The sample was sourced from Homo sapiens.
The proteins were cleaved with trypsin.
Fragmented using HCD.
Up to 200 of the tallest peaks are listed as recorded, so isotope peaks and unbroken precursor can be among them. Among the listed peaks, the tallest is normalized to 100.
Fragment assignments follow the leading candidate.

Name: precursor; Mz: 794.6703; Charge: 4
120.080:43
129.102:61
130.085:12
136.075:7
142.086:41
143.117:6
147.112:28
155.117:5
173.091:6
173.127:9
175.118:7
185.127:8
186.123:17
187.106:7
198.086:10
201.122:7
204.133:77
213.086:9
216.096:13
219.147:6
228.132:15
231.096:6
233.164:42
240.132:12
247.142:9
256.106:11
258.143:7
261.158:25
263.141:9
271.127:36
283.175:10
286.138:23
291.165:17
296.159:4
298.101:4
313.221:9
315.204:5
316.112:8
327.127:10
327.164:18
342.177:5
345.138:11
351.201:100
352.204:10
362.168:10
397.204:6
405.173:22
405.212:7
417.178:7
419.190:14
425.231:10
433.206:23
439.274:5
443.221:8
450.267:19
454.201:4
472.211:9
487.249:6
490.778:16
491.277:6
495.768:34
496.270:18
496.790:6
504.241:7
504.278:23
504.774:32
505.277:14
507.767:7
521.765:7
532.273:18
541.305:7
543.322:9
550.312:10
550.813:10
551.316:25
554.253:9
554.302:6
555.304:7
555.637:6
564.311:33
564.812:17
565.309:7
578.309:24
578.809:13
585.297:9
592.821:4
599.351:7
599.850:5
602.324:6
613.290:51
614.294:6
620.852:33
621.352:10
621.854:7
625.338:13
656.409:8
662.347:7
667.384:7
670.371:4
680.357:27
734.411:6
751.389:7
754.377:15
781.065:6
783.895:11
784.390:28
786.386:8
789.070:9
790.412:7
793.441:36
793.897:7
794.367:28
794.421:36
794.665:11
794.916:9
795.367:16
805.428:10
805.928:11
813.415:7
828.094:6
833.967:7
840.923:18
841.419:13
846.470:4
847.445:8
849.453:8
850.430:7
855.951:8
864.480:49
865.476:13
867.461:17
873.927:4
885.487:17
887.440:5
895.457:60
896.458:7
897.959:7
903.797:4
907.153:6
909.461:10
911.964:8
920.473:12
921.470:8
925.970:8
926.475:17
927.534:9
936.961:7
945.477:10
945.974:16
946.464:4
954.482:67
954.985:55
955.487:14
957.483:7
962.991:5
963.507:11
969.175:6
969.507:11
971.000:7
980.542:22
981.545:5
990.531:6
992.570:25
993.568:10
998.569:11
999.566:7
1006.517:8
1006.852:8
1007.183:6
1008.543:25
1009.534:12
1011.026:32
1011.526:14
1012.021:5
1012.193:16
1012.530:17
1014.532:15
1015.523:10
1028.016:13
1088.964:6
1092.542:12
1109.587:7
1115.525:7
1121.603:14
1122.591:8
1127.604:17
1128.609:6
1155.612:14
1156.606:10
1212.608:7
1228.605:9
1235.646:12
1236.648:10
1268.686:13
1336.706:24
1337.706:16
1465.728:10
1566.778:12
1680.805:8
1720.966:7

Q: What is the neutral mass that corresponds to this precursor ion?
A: 3174.652 Da, i.e. (m/z − 1.00728) × 4.

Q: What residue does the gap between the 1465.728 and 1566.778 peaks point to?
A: Peak-to-peak difference 101.050; matches threonine (T), residue mass 101.048.

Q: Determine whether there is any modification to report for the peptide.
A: Yes, the peptide bears acetylation on the N-terminus.

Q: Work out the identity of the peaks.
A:
mz,ion
120.080,imm(F)
129.102,y1-H2O
130.085,y1-NH3
142.086,b1
147.112,y1
173.127,internal-TV-CO
185.127,internal-AL
186.123,y2-H2O
187.106,y2-NH3
198.086,internal-NT-H2O
201.122,internal-TV
204.133,y2
213.086,internal-TE-H2O
216.096,internal-NT
219.147,internal-VF-CO
228.132,internal-LN
231.096,internal-TE
233.164,internal-LF-CO
240.132,internal-EK-H2O
247.142,internal-VF
258.143,internal-EK
261.158,internal-LF
271.127,b2
283.175,internal-PGK
298.101,internal-EAD-H2O
313.221,internal-KAL
316.112,internal-EAD
327.127,internal-NTE-H2O
342.177,internal-GGLN
345.138,internal-NTE
351.201,y3
352.204,y3 13C
405.212,internal-TVFG
439.274,internal-RPGK
443.221,internal-NEKA
450.267,y4
472.211,internal-EADR
495.768,b9-H2O++
496.270,b9-H2O++ 13C
496.790,y9++
504.774,b9++
505.277,b9++ 13C
543.322,internal-PGKLF
551.316,y5
578.309,b10++
578.809,b10++ 13C
585.297,a5
613.290,b5
614.294,b5 13C
656.409,internal-PGKLFI
662.347,y6-H2O
680.357,y6
783.895,y14++
790.412,parent-NH3++++
794.665,parent++++
794.916,parent++++ 13C
805.428,b15++
805.928,b15++ 13C
840.923,y15++
841.419,y15++ 13C
846.470,y8-H2O
847.445,y8-NH3
855.951,b16++
864.480,y8
865.476,y8 13C
867.461,a8
895.457,b8
896.458,b8 13C
907.153,y25+++
909.461,b25+++
911.964,b17-NH3++
920.473,b17++
925.970,y17++
926.475,y17++ 13C
945.477,y18-H2O++
945.974,y18-NH3++
954.482,y18++
954.985,y18++ 13C
955.487,y18++ 13C2
969.175,y27+++
969.507,y27+++ 13C
971.000,b18++
980.542,a9
981.545,a9 13C
990.531,b9-H2O
992.570,y9
993.568,y9 13C
1008.543,b9
1011.026,y19++
1011.526,y19++ 13C
1012.021,y19++ 13C2
1012.193,y28+++
1012.530,y28+++ 13C
1028.016,b19++
1092.542,b20++
1121.603,y10
1155.612,b10
1156.606,b10 13C
1235.646,y11
1236.648,y11 13C
1268.686,b11
1336.706,y12
1337.706,y12 13C
1465.728,y13
1566.778,y14
1680.805,y15

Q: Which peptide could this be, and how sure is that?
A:
- [+42.0106]-VEADRPGKLFIGGLNTETNEKALETVFGK (99%)

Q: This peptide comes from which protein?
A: RNA binding motif protein, X-linked-like-1 (RBMXL1, Q96E39), residues 2 to 30.

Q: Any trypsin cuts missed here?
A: 2; cleavage was missed after K8 and K21.